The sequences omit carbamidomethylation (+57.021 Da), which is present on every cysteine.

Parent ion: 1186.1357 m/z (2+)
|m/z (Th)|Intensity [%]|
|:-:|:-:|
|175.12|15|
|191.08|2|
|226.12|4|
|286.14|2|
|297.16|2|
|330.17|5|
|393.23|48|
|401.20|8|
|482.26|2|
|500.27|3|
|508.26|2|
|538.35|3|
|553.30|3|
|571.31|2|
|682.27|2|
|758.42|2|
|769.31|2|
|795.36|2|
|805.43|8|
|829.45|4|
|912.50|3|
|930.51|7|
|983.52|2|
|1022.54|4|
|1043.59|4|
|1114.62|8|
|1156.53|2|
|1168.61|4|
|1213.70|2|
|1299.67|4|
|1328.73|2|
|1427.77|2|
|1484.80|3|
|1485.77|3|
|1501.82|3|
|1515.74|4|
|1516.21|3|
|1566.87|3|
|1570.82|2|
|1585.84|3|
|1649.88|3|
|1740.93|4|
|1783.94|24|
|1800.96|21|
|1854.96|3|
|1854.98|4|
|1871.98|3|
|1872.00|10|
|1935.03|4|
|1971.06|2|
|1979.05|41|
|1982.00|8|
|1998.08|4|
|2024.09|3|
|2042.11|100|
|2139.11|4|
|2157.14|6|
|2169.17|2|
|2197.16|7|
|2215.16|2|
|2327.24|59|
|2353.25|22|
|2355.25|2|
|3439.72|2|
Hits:
#1 TLDAVAPTTGPTATIRPSLDAFR	90%
Chemical formula: C104H171N29O34
Monoisotopic mass: 2370.2543 Da
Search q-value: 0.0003
Taxon: Streptomyces rimosus
Peak labels: 2042.11 y20, 393.23 y3, 1979.05 b20, 1783.94 y17-NH3, 1800.96 y17, 175.12 y1, 1872.00 y18, 401.20 b4, 805.43 y7, 2197.16 b22, 2157.14 y21, 330.17 b3, 1854.98 y18-NH3, 2139.11 y21-H2O, 1501.82 y14, 2024.09 y20-H2O, 500.27 b5, 1566.87 b16, 553.30 b6-H2O, 1484.80 y14-NH3, 1585.84 y15-NH3, 1427.77 y13-NH3, 482.26 b5-H2O, 286.14 int. DAV, 1971.06 y19, 2169.17 a22, 508.26 y4, 571.31 b6

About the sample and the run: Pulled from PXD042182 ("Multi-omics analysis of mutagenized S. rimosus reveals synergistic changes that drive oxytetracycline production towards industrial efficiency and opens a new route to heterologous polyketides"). The material is from Streptomyces rimosus subsp. rimosus. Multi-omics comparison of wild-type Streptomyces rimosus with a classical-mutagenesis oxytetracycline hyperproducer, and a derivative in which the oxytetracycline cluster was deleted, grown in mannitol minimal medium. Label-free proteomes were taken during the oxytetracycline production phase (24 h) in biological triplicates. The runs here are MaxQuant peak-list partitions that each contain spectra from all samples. Experimental condition: material: cells. Cleaved with trypsin. Analysis was carried out on Q Exactive HF. Multiply charged fragments may be listed at their singly charged m/z, since the data were charge-deconvoluted.